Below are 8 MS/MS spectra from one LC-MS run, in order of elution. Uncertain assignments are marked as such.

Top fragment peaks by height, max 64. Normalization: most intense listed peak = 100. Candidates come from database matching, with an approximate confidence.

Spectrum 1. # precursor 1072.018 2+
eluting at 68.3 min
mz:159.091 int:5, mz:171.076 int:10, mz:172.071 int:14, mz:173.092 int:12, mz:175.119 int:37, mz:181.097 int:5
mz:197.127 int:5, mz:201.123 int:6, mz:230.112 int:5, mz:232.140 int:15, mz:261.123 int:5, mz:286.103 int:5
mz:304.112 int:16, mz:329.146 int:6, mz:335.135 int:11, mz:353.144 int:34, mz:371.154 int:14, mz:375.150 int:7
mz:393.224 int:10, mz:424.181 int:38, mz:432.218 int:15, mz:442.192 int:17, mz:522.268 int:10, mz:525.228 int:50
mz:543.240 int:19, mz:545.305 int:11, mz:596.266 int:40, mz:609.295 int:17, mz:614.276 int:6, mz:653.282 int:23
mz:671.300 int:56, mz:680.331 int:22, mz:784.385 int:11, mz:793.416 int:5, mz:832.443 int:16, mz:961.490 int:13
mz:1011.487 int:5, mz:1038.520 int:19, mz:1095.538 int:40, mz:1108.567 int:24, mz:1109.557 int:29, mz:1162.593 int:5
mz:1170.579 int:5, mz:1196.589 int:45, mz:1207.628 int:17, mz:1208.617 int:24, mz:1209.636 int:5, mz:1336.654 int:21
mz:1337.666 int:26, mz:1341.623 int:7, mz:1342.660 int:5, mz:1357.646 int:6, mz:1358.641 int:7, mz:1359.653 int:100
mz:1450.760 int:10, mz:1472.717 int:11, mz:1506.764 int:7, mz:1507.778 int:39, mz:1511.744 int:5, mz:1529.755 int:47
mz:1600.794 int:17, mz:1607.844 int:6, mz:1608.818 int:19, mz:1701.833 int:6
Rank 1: STDAC(+57.02)TGLEVFETSVIAEGR picked at isotope +1 [90%]
Order not fixed by the main ion series: S1-D3, G7-L8, T13-V15, A17-E18
Annotation: 171.076 (b2-18); 175.119 (y1); 232.140 (y2); 286.103 (b3-18); 304.112 (b3); 375.150 (b4); 432.218 (y4); 545.305 (y5); 832.443 (y8); 961.490 (y9); 1108.567 (y10); 1207.628 (y11); 1336.654 (y12); 1337.666 (y12+i); 1506.764 (y14); 1507.778 (y14+i); 1607.844 (y15)

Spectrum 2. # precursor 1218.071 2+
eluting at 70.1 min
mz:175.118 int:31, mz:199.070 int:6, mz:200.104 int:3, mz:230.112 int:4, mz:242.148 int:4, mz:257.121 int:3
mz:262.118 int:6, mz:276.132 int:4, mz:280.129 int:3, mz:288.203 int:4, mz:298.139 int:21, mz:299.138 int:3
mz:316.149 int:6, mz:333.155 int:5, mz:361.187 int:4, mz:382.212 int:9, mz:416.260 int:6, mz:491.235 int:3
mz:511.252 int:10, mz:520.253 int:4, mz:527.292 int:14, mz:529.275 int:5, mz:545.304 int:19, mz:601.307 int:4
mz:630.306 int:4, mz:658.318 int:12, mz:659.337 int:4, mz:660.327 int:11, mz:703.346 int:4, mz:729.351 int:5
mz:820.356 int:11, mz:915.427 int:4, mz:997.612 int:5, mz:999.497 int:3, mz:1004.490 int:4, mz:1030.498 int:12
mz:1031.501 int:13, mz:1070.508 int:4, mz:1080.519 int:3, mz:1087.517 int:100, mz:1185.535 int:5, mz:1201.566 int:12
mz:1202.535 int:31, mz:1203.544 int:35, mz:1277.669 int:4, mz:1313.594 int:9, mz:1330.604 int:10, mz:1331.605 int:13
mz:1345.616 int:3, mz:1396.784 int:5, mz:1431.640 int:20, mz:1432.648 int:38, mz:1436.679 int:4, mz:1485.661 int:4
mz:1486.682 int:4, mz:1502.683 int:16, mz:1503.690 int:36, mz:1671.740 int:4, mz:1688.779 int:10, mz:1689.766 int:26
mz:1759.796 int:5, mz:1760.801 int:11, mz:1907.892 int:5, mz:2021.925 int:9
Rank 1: ESVVGGFAWATQN(+0.98)GPLC(+57.02)DEQLR [99%]
Order not fixed by the main ion series: E1-V3, V4-F7, W9-A10
Annotation: 175.118 (y1); 199.070 (b2-18); 230.112 (internal TQ); 242.148 (internal QL); 262.118 (internal GGF); 276.132 (internal GFA); 288.203 (y2); 298.139 (b3-18); 316.149 (b3); 333.155 (internal GGFA); 361.187 (internal VGGF); 416.260 (y3); 511.252 (b6-18); 527.292 (y4-18); 545.304 (y4); 658.318 (b7-18); 660.327 (y5); 729.351 (b8-18); 820.356 (y6); 915.427 (b9-18); 1004.490 (b10); 1030.498 (y8); 1031.501 (y8+i); 1087.517 (y9); 1185.535 (y10-17); 1202.535 (y10); 1203.544 (y10+i); 1313.594 (y11-17); 1330.604 (y11); 1331.605 (b13-17); 1431.640 (y12); 1485.661 (b15-17); 1502.683 (b15); 1671.740 (y14-17); 1688.779 (y14); 1759.796 (y15); 1760.801 (y15+i)

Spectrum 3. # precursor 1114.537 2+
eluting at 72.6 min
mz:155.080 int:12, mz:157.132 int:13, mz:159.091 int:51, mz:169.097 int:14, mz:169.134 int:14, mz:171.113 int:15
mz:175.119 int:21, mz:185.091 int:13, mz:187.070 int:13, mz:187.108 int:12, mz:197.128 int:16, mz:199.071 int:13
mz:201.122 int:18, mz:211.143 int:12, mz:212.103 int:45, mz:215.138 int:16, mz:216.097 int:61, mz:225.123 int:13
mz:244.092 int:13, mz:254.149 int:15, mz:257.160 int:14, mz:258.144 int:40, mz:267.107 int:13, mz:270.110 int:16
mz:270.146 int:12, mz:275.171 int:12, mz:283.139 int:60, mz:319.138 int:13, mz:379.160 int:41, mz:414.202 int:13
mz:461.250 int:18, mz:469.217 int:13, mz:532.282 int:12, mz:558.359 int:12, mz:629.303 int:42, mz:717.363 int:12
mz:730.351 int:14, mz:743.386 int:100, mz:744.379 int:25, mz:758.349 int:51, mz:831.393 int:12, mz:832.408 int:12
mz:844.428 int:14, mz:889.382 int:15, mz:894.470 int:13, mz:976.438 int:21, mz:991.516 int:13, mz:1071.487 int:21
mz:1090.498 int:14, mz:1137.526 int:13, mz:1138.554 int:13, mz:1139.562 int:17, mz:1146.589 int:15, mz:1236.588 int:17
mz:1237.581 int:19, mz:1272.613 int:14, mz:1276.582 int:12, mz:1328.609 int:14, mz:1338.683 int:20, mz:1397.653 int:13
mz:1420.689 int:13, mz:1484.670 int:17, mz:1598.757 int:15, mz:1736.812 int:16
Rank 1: TNYLHEMSLFFTPNAWQK picked at isotope +1 [99%]
Order not fixed by the main ion series: T1-N2, L4-H5, P13-N14, Q17-K18
Annotation: 159.091 (W immonium); 199.071 (b2-17); 201.122 (internal SL); 212.103 (internal PN); 216.097 (b2); 257.160 (y2-18); 258.144 (y2-17); 267.107 (internal HE); 275.171 (y2); 283.139 (internal PNA); 379.160 (b3); 461.250 (y3); 469.217 (internal PNAW); 532.282 (y4); 629.303 (b5); 730.351 (a6); 743.386 (y6); 758.349 (b6); 844.428 (y7); 889.382 (b7); 976.438 (b8); 991.516 (y8); 1071.487 (b9-18); 1138.554 (y9); 1139.562 (y9+i); 1236.588 (b10); 1237.581 (b10+i); 1338.683 (y11); 1484.670 (b12); 1598.757 (y13)

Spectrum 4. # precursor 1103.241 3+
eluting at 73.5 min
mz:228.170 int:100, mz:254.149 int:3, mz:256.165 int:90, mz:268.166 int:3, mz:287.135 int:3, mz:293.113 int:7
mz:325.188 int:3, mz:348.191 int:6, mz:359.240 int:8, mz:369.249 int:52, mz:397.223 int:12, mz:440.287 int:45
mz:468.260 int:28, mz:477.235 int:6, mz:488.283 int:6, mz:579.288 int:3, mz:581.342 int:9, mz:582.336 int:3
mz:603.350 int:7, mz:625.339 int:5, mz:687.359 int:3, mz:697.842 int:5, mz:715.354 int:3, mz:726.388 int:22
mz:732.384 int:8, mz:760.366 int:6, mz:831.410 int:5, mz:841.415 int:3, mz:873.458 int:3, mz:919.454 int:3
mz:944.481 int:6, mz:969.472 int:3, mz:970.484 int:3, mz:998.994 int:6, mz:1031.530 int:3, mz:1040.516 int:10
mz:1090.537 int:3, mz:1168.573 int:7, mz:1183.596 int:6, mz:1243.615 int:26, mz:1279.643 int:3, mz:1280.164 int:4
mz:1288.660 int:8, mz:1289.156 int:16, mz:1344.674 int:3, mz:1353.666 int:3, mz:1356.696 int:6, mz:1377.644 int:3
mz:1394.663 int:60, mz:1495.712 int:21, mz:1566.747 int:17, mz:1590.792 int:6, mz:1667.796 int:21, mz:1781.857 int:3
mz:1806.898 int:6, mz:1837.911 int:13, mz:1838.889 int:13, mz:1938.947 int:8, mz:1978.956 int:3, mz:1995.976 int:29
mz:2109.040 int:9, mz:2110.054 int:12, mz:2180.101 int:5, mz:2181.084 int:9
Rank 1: (+57.02)-VVIAYEPIWAIGTGLTATPEQAQDTHEAIR [70%]
Annotation: 228.170 (a2); 256.165 (b2); 293.113 (internal YE); 348.191 (internal IAY); 359.240 (y3); 369.249 (b3); 397.223 (internal PIW); 440.287 (b4); 468.260 (internal PIWA); 477.235 (internal IAYE); 488.283 (y4); 581.342 (internal PIWAI); 603.350 (b5); 625.339 (y5); 697.842 (y12^2); 726.388 (y6); 732.384 (b6); 841.415 (y7); 919.454 (y17^2); 969.472 (y8); 1040.516 (y9); 1090.537 (y21^2); 1168.573 (y10); 1183.596 (y22^2); 1279.643 (y24-18^2); 1288.660 (y24^2); 1289.156 (y24^2+i); 1344.674 (y25-17^2); 1377.644 (y12-17); 1394.663 (y12); 1495.712 (y13); 1566.747 (y14); 1667.796 (y15); 1837.911 (y17); 1938.947 (y18); 1978.956 (y19-17); 1995.976 (y19); 2109.040 (y20); 2110.054 (y20+i); 2180.101 (y21)

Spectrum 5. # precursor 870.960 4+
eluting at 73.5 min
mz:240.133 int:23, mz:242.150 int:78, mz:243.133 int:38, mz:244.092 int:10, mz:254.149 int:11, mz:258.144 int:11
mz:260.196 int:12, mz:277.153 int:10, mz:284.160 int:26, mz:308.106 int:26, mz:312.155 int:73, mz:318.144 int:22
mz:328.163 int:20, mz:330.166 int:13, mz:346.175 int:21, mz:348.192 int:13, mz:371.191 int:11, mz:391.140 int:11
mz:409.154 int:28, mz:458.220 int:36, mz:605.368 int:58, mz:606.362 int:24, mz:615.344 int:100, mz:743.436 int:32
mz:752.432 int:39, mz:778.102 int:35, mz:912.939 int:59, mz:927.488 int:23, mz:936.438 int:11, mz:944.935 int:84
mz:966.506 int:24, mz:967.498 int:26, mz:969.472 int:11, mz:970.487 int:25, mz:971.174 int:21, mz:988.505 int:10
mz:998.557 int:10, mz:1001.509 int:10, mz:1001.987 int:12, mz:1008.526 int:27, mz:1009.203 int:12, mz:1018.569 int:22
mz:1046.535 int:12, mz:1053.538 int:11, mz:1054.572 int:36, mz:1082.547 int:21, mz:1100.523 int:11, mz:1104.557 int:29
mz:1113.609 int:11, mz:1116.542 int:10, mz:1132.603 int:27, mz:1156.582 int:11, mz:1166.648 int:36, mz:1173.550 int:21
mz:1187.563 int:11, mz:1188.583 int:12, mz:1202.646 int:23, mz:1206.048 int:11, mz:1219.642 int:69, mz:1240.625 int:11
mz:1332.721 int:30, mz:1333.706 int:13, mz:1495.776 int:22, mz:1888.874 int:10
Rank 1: DTLQIEAFDDPKIQGVTLYISNFQKPITER picked at isotope +1 [90%]
Order not fixed by the main ion series: D1-L3, A7-D10, P11-L18, F23-Q24, P26-R30
Annotation: 240.133 (internal GVT-18); 258.144 (internal GVT); 312.155 (b3-18); 330.166 (b3); 371.191 (internal QIE); 458.220 (b4); 615.344 (y5); 743.436 (y6); 778.102 (y20^3); 927.488 (y24^3); 970.487 (y25^3); 1018.569 (y8); 1132.603 (y9); 1166.648 (y20^2); 1219.642 (y10); 1332.721 (y11); 1495.776 (y12)

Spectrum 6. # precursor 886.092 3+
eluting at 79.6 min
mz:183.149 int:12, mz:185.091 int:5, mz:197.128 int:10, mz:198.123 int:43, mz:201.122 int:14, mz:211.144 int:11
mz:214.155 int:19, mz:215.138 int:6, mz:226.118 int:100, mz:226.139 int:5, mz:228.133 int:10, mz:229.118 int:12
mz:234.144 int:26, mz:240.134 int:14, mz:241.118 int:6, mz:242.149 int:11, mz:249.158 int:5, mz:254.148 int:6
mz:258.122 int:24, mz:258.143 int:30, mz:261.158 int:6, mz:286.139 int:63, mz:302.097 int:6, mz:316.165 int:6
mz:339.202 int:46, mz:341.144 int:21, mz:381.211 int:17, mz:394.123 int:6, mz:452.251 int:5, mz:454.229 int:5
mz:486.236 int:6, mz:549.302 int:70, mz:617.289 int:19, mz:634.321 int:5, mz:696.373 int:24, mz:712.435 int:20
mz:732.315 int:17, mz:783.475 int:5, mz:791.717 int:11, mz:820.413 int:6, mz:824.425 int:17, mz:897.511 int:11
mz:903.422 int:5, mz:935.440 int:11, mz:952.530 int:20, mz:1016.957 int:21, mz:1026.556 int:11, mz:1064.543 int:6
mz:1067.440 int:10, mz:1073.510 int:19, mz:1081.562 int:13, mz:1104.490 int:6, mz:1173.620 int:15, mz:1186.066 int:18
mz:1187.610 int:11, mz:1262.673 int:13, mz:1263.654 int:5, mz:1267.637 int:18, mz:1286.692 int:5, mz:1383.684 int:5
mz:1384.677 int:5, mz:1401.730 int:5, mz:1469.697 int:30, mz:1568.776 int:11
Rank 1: (+57.02)-IDPQLYDDAVSDWEKQFPAFSK [35%]; alternatively ID(+57.02)PQLYDDAVSDWEKQFPAFSK [35%]
Annotation (best match): 198.123 (internal PQ-28); 214.155 (internal QL-28); 226.118 (internal PQ); 234.144 (y2); 242.149 (internal QL); 258.143 (a2); 286.139 (b2); 302.097 (internal DDA); 316.165 (internal FPA); 339.202 (internal PQL); 341.144 (internal DPQ); 381.211 (y3); 394.123 (internal YDD); 452.251 (y4); 454.229 (internal DPQL); 549.302 (y5); 617.289 (internal PQLYD); 634.321 (y10^2); 696.373 (y6); 732.315 (internal PQLYDD); 820.413 (y14^2); 824.425 (y7); 935.440 (y16^2); 952.530 (y8); 1016.957 (y17^2); 1064.543 (y9-17); 1073.510 (y18^2); 1081.562 (y9); 1186.066 (y20^2); 1267.637 (y10); 1469.697 (y12); 1568.776 (y13)

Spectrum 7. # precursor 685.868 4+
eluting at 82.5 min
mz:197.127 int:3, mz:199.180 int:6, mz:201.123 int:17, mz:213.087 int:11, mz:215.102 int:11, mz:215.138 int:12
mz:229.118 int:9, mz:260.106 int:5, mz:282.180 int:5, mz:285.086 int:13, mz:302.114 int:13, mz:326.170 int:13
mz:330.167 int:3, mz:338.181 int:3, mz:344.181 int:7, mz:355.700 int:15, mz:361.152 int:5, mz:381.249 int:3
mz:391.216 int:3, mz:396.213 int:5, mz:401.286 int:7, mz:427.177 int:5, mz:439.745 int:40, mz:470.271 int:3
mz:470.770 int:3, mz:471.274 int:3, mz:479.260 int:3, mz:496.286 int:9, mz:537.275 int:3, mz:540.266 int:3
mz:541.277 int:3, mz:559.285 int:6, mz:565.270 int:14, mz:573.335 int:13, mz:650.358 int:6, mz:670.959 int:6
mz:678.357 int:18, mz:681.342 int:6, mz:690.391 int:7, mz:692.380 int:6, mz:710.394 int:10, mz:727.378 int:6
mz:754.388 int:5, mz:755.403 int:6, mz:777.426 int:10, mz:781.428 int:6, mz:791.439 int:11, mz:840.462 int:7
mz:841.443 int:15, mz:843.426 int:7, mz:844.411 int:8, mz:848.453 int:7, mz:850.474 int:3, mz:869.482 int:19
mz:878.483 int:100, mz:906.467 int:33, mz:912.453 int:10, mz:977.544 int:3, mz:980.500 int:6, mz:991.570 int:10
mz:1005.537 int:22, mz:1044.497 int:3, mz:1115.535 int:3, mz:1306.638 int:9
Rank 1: DVVNHILDVWDVETLIPAHGDILR picked at isotope +1 [99%]
Order not fixed by the main ion series: D1-V2, V3-H5, W10-D11, V12-L15, G20-D21, I22-R24
Annotation: 197.127 (internal TL-18); 201.123 (internal LD-28); 215.102 (b2); 215.138 (internal TL); 229.118 (internal LD); 282.180 (internal IPA); 302.114 (internal WD); 326.170 (internal ETL-18); 330.167 (internal VET); 344.181 (internal ETL); 355.700 (y6^2); 391.216 (y7^2); 401.286 (y3); 439.745 (y8^2); 479.260 (internal HILD); 496.286 (y9^2); 537.275 (a5); 565.270 (b5); 573.335 (y5); 650.358 (a6); 678.357 (b6); 692.380 (y6-18); 710.394 (y6); 781.428 (y7); 791.439 (b7); 878.483 (y8); 906.467 (b8); 977.544 (a9); 991.570 (y9); 1005.537 (b9); 1306.638 (b11)

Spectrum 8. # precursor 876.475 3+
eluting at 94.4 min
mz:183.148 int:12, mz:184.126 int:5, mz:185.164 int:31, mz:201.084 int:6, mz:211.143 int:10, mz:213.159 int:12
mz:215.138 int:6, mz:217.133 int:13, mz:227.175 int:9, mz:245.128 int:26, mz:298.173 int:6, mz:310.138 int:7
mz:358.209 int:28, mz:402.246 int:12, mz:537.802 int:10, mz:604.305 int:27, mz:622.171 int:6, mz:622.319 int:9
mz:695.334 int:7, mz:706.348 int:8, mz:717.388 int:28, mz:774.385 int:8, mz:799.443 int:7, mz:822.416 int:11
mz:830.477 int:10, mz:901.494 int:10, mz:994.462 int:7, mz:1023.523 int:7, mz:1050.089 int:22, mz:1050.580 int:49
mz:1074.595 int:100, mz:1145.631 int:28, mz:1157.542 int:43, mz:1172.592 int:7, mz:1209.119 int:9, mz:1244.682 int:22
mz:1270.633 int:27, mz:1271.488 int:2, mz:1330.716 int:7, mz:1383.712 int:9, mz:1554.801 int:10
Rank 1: VIDSNPLSPPDLIVAPFLLSDINR with a sodium ion in place of a proton (+21.982 Da) (unlocalised) [90%]
Annotation: 183.148 (internal PL-28); 185.164 (a2); 211.143 (internal PL); 213.159 (b2); 217.133 (internal PF-28); 227.175 (internal LI); 245.128 (internal PF); 402.246 (y3); 537.802 (y9^2); 604.305 (y5); 717.388 (y6); 830.477 (y7); 901.494 (y16^2); 1050.089 (y19^2); 1074.595 (y9); 1145.631 (y10); 1157.542 (b11); 1270.633 (b12); 1383.712 (b13)

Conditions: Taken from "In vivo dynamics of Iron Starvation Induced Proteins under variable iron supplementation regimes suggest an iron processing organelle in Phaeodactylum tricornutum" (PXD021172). The sample was taken from Phaeodactylum tricornutum. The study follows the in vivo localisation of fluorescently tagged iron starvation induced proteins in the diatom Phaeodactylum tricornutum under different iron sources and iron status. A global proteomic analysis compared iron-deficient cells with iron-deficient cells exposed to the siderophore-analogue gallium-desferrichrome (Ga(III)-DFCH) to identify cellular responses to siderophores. Conditions of this sample: material: cells. The protease used was trypsin. Analysis was carried out on Q Exactive Plus.